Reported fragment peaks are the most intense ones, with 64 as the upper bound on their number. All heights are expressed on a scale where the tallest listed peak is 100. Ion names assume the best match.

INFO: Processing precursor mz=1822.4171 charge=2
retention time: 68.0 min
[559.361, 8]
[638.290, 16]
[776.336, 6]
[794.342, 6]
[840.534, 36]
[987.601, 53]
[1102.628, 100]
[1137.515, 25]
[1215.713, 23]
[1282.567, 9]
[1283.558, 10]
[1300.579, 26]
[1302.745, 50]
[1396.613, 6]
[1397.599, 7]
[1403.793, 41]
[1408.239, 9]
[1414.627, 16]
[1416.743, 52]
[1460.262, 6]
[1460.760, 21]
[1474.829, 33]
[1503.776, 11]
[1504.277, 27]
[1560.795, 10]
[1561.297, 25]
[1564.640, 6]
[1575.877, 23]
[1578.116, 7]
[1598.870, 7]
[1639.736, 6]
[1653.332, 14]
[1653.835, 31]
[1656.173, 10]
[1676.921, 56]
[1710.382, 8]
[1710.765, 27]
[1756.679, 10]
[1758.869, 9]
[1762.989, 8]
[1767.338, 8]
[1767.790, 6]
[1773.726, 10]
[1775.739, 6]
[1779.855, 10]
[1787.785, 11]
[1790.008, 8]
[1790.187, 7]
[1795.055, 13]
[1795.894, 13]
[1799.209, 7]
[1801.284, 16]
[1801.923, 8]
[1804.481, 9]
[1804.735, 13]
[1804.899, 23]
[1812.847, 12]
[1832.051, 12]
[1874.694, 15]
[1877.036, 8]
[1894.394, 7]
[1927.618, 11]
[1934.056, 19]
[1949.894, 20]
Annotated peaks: y4 (559.361), y7 +PAL (840.534), y8 +F (987.601), y9 +D (1102.628), y10 +L (1215.713), y11 +S (1302.745), y12 +T (1403.793), y13 +A (1474.829), y14 +T (1575.877), y15 +T (1676.921), y16 +I (1790.008), y17 +S (1877.036), y18 +G (1934.056), y26++ (1416.743), y27++ +S (1460.262), y28++ +S (1503.776), y29++ +N (1560.795), y31++ +GQ (1653.332), b6 (638.290), b11 (1137.515), b12 +Y (1300.579), b13 +N (1414.627), b15 +PQ (1639.736), b16 +A (1710.765), b17 +G (1767.790), y26-NH3++ (1408.239), b8-H2O (794.342), b12-H2O (1282.567), b12-NH3 (1283.558), b13-H2O (1396.613), b13-NH3 (1397.599), b19-H2O (1949.894), y27++ iso1 (1460.760), y28++ iso1 (1504.277), y29++ iso1 (1561.297), y31++ iso1 (1653.835)
ID: (-17.03)-QNIGQNSSPDIYNPQAGSITTATSLDFPALWLLK [almost certain]
Mass error: -0.3 ppm
Share of listed intensity explained: 75%
Backbone bonds with an ion: 22 of 33
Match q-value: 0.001
Measured neutral mass: 3642.820 Da
Order taken from the database: Q1-I3, G4-Q5, P9-I11, P14-Q15, P28-L30, W31-K34

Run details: The digestion used trypsin. The peptide ions were fragmented by CID; the mass spectrometer was LTQ Orbitrap.